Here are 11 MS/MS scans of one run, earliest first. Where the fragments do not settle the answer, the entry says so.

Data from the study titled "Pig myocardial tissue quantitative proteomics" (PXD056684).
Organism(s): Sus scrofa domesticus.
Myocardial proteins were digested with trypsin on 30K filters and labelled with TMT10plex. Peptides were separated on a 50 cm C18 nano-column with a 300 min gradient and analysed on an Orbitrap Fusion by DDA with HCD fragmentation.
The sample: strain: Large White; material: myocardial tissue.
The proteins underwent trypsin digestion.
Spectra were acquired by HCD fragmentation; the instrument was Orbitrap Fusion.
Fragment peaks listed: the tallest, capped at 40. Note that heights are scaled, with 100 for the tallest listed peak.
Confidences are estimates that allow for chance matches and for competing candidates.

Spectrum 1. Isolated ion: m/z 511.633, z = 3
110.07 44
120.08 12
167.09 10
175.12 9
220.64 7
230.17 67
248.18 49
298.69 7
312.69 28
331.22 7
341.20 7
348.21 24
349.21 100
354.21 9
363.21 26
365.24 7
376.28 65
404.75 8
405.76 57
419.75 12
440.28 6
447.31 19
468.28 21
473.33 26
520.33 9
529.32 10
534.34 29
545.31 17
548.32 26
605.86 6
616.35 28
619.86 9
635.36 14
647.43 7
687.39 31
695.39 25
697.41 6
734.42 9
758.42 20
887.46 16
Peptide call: [+229.1629]-SIH[+57.0215]TLFGDK[+229.1629] (0.55) / [+229.1629]-SLH[+57.0215]TLFGDK[+229.1629] (0.05) / something unlisted (0.40)
These differ only by I and L, which have the same mass.
Neutral mass: 1531.877 Da
Peak annotations (first sequence): y_1 376.28, y_3 548.32, y_4 695.39, b_3²⁺ 312.69, b_4²⁺ 363.21, b_5²⁺ 419.75, b_4-H2O²⁺ 354.21, imm(H) 110.07, imm(F) 120.08, cleaved tag 230.17

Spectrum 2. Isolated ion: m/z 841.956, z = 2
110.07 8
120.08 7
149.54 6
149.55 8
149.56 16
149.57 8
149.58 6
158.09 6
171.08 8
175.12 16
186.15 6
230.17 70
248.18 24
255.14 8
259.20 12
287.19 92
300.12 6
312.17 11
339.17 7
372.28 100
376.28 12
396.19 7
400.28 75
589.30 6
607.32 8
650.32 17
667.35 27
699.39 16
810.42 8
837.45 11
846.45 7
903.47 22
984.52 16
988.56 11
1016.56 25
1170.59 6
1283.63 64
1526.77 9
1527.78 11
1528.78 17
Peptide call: [+229.1629]-GIP[+15.9949]GEFGLP[+15.9949]GPAGPR (0.70) / something unlisted (0.30)
Neutral mass: 1681.897 Da
Peak annotations: y_1 175.12, y_7 667.35, y_9 837.45, y_10 984.52, y_12 1170.59, y_13 1283.63, b_1 287.19, b_2 400.28, b_5 699.39, b_6 846.45, b_7 903.47, b_8 1016.56, y_1-NH3 158.09, y_2-NH3 255.14, y_3-NH3 312.17, y_7-NH3 650.32, a_1 259.20, a_2 372.28, a_8 988.56, int(P[+15.9949]G) 171.08, int(P[+15.9949]GE) 300.12, int(P[+15.9949]GPA) 339.17, int(P[+15.9949]GPAG) 396.19, imm(F) 120.08, cleaved tag 230.17

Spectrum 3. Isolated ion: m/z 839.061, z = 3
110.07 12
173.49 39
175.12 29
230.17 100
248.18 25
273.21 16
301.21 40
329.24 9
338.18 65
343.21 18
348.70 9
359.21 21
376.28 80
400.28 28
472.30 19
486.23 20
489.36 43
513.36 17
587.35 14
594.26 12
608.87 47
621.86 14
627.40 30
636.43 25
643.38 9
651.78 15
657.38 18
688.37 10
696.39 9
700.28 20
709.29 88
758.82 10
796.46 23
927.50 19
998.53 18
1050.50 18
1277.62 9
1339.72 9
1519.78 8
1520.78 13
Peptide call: [+229.1629]-ELHSC[+57.0215]DTDDDVAMC[+57.0215]FIK[+229.1629] with an M+1 precursor (0.99)
Share of listed intensity explained: 59%; Backbone bonds with an ion: 13 of 16; Neutral mass: 2514.161 Da (M+1 peak)
Peak annotations: y_1 376.28, y_2 489.36, y_3 636.43, y_4 796.46, y_5 927.50, y_6 998.53, b_1 359.21, b_2 472.30, b_4 696.39, b_4²⁺ 348.70, b_6²⁺ 486.23, b_8²⁺ 594.26, b_9²⁺ 651.78, b_10²⁺ 709.29, b_11²⁺ 758.82, b_10-H2O²⁺ 700.28, int(LHS) 338.18, imm(H) 110.07, cleaved tag 230.17

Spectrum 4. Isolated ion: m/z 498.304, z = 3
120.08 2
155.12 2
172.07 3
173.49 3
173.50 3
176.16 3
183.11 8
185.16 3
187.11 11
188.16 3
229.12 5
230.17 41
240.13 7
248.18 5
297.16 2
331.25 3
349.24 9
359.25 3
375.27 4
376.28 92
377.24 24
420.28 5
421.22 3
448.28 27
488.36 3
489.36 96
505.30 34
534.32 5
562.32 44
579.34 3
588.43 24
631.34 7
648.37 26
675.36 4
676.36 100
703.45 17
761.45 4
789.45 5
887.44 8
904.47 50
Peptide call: [+229.1629]-FAGGNLDVLK[+229.1629] with an M+1 precursor (0.99)
Share of listed intensity explained: 89%; Backbone bonds with an ion: 9 of 9; Neutral mass: 1491.890 Da (M+1 peak)
Peak annotations: y_1 376.28, y_2 489.36, y_3 588.43, y_4 703.45, b_1 377.24, b_2 448.28, b_3 505.30, b_4 562.32, b_5 676.36, b_6 789.45, b_7 904.47, y_1-NH3 359.25, b_7-NH3 887.44, a_1 349.24, a_2 420.28, a_4 534.32, a_5 648.37, a_6 761.45, int(GN) 172.07, int(LD) 229.12, imm(F) 120.08, cleaved tag 230.17

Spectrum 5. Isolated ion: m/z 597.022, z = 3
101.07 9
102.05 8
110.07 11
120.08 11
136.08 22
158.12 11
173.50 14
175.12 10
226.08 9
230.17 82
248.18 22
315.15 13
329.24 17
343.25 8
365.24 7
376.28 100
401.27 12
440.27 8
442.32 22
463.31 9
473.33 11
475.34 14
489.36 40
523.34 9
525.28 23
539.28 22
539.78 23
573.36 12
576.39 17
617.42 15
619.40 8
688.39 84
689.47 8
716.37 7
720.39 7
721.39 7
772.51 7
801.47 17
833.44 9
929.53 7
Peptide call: [+229.1629]-VLMDLQNQQLK[+229.1629] with an M+1 precursor (0.99)
Share of listed intensity explained: 54%; Backbone bonds with an ion: 9 of 10; Neutral mass: 1788.044 Da (M+1 peak)
Peak annotations: y_1 376.28, y_2 489.36, y_3 617.42, b_1 329.24, b_2 442.32, b_3 573.36, b_4 688.39, b_5 801.47, b_6 929.53, imm(Q) 101.07, cleaved tag 230.17

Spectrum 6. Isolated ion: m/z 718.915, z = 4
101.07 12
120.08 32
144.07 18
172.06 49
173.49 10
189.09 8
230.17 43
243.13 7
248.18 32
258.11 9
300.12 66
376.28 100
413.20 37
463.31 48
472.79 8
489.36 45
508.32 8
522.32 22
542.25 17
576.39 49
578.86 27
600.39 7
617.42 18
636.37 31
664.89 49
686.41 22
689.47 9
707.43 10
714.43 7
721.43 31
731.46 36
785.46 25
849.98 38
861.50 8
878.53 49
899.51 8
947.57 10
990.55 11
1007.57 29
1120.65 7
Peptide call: [+229.1629]-K[+229.1629]EPMVIN[+0.9840]GIQEVQGSNILSK[+229.1629] (0.99)
Share of listed intensity explained: 49%; Backbone bonds with an ion: 14 of 19; Neutral mass: 2871.631 Da
Peak annotations: y_1 376.28, y_2 463.31, y_3 576.39, y_4 689.47, y_7 947.57, b_4²⁺ 472.79, b_5²⁺ 522.32, b_6²⁺ 578.86, b_7²⁺ 636.37, b_8²⁺ 664.89, b_9²⁺ 721.43, b_10²⁺ 785.46, b_11²⁺ 849.98, b_12²⁺ 899.51, int(QE) 258.11, imm(Q) 101.07, cleaved tag 230.17

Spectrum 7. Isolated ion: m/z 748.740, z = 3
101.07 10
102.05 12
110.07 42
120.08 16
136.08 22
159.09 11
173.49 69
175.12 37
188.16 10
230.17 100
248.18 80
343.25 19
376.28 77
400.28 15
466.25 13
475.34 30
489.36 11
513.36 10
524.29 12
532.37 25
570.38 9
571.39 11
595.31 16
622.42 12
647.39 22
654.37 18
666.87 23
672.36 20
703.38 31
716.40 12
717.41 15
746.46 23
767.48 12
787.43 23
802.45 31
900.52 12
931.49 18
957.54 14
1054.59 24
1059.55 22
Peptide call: [+229.1629]-RWLVMC[+57.0215]NPGLAEVIAER with an M+1 precursor (0.90)
Share of listed intensity explained: 31%; Backbone bonds with an ion: 6 of 16; Neutral mass: 2243.198 Da (M+1 peak)
Peak annotations: y_1 175.12, y_6 716.40, y_7 787.43, y_8 900.52, y_9 957.54, y_10 1054.59, b_7²⁺ 595.31, b_9²⁺ 672.36, b_4-NH3 767.48, imm(E) 102.05, imm(W) 159.09, cleaved tag 230.17, y_6 isotope 717.41

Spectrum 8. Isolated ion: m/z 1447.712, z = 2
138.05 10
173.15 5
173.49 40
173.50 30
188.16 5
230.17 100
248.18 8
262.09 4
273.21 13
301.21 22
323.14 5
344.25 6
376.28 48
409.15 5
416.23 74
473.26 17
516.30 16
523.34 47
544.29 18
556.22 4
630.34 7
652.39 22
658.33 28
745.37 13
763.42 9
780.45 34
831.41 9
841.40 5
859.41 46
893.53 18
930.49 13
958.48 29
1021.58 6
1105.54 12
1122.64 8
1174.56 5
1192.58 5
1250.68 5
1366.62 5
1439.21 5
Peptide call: [+229.1629]-AAAEGSSN[+0.9840]VFSMFDQTQIQEFK[+229.1629] (0.75) / [+229.1629]-AAAEGSSNVFSMFDQTQIQEFK[+229.1629] with an M+1 precursor (0.10) / [+229.1629]-AAAEGSSNVFSMFDQ[+0.9840]TQIQEFK[+229.1629] (0.05)
The 1 Da shift has two readings: isotope or deamidation.
Neutral mass: 2893.409 Da
Peak annotations (first sequence): y_1 376.28, y_2 523.34, y_3 652.39, y_4 780.45, y_5 893.53, y_6 1021.58, y_7 1122.64, y_8 1250.68, b_1 301.21, y_4-NH3 763.42, a_1 273.21, a_2 344.25, precursor-NH3²⁺ 1439.21, cleaved tag 230.17

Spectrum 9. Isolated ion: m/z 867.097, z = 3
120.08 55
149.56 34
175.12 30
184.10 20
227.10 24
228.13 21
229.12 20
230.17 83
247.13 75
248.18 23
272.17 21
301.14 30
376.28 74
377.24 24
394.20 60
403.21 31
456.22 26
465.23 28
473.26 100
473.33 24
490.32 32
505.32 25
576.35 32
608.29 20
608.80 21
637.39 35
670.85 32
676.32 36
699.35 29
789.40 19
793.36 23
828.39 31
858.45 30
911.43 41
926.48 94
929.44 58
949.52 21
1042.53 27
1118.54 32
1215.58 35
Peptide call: [+229.1629]-FIFSSDITNEPPEVFQDMPR with an M+1 precursor (0.99)
Share of listed intensity explained: 38%; Backbone bonds with an ion: 10 of 19; Neutral mass: 2598.269 Da (M+1 peak)
Peak annotations: y_1 175.12, y_2 272.17, y_3 403.21, y_6 793.36, y_9 1118.54, y_10 1215.58, y_10²⁺ 608.29, b_1 377.24, b_2 490.32, b_3 637.39, b_6 926.48, y_14-NH3²⁺ 828.39, imm(F) 120.08, cleaved tag 230.17, y_10²⁺ isotope 608.80

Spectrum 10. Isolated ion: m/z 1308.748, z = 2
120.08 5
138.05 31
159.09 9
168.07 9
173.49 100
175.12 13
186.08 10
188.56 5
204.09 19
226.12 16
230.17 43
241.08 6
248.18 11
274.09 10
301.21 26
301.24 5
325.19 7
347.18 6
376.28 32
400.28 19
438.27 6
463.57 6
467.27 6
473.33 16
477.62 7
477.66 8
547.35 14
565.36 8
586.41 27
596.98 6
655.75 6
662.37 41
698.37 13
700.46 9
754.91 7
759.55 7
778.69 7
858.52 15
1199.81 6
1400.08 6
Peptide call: [+229.1629]-AVFN[+0.9840]GLNQMIVVELGTNPLK[+229.1629] (0.80) / something unlisted (0.20)
Neutral mass: 2615.481 Da
Peak annotations: y_1 376.28, y_3 586.41, y_4 700.46, y_6 858.52, b_1 301.21, b_2 400.28, b_3 547.35, b_4 662.37, int(NPL) 325.19, imm(F) 120.08, cleaved tag 230.17

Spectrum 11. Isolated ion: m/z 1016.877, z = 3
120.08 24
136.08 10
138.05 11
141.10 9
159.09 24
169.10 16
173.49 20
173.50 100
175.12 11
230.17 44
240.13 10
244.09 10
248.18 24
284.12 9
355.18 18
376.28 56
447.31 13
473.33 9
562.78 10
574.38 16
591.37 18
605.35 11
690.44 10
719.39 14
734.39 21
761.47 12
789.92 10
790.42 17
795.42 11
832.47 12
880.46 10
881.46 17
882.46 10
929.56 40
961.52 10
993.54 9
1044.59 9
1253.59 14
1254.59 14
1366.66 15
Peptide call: [+229.1629]-DFIEFNEEIPAWVALDPAAVNTK[+229.1629] with an M+1 precursor (0.99)
Share of listed intensity explained: 52%; Backbone bonds with an ion: 11 of 22; Neutral mass: 3047.609 Da (M+1 peak)
Peak annotations: y_1 376.28, y_3 591.37, y_4 690.44, y_5 761.47, y_7 929.56, y_8 1044.59, b_3 605.35, b_4 734.39, b_5 881.46, b_8 1253.59, b_9 1366.66, y_14-H2O²⁺ 832.47, int(PAA) 240.13, int(DPA) 284.12, int(PAW) 355.18, imm(F) 120.08, imm(W) 159.09, cleaved tag 230.17, b_8 isotope 1254.59